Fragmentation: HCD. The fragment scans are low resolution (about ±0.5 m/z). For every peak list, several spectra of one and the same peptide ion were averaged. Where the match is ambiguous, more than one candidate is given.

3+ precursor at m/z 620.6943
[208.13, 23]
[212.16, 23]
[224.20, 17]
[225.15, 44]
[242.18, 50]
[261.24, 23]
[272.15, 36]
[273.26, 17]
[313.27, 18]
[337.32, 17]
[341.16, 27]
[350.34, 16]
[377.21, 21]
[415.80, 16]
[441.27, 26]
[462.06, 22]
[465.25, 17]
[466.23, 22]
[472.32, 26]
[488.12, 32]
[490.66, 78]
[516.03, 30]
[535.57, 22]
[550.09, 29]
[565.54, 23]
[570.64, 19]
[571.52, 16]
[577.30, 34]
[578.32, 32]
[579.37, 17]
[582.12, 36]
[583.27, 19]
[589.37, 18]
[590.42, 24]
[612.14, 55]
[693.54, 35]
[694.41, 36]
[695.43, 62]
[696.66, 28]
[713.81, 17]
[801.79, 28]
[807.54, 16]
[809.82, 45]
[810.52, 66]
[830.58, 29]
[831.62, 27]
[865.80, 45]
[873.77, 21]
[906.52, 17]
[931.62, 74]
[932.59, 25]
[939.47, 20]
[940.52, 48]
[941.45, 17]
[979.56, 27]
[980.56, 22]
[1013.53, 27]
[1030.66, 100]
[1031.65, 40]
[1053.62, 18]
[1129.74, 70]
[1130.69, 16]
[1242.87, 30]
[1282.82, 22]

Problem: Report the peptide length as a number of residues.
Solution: A total of 17 residues.

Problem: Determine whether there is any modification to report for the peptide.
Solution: Yes, this peptide has a heavy SILAC label on L15.

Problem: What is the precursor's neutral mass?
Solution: Multiplying (m/z − 1.00728) by 3 gives a neutral mass of 1859.061 Da.

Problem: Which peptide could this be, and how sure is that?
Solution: {"LQGTAFLVVTHDLQL(+6.02)AK": "99%"}

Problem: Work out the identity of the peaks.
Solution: {"337.32": "y3", "693.54": "y6", "931.62": "y8", "466.23": "y8^2", "1129.74": "y10", "565.54": "y10^2", "1242.87": "y11", "695.43": "y12^2", "809.82": "y15^2", "242.18": "b2", "1282.82": "b12", "224.20": "b2-18", "590.42": "a6", "415.80": "b8^2 or y7^2", "465.25": "b9^2 or y4", "516.03": "y9^2 or b10^2", "830.58": "y7 or b8", "1030.66": "y9 or b10", "932.59": "y8 13C", "1130.69": "y10 13C"}

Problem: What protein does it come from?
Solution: Lipoprotein-releasing system ATP-binding protein LolD (lolD, P75957), residues 194 to 210.

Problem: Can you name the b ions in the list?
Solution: b2 and b12.